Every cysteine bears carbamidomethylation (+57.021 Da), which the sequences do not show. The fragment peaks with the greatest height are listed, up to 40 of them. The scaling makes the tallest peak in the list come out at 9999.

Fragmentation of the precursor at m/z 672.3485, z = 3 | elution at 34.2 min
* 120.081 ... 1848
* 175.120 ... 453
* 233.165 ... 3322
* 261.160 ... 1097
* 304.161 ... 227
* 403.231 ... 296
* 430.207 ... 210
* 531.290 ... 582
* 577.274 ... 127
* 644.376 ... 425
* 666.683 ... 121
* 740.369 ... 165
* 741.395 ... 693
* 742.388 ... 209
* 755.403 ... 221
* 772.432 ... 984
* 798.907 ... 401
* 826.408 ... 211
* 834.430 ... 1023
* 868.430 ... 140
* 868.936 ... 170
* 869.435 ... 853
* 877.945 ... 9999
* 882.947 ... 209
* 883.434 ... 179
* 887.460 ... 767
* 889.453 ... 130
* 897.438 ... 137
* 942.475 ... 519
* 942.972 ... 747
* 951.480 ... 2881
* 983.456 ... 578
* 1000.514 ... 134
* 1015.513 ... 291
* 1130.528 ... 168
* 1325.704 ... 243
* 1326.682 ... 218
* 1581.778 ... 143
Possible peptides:
1) IFSADRPNVQDQLQVER (confidence 0.99)
Chemical formula: C86H139N27O29; Calculated monoisotopic mass: 2014.0232 Da; Error: +0.2 ppm; Measured neutral mass: 2014.024 Da
Peak annotations: 175.120: y1; 304.161: y2; 403.231: y3; 531.290: y4; 644.376: y5; 772.432: y6; 887.460: y7; 1015.513: y8; 741.395: y12++; 798.907: y13++; 834.430: y14++; 877.945: y15++; 951.480: y16++; 261.160: b2; 1000.514: b9; 755.403: y6-NH3; 868.936: y15-H2O++; 942.475: y16-H2O++; 942.972: y16-NH3++; 233.165: a2; 430.207: int SADR; 120.081: F immonium

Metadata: The biological source of the sample is Homo sapiens. Fragment ions were generated by HCD.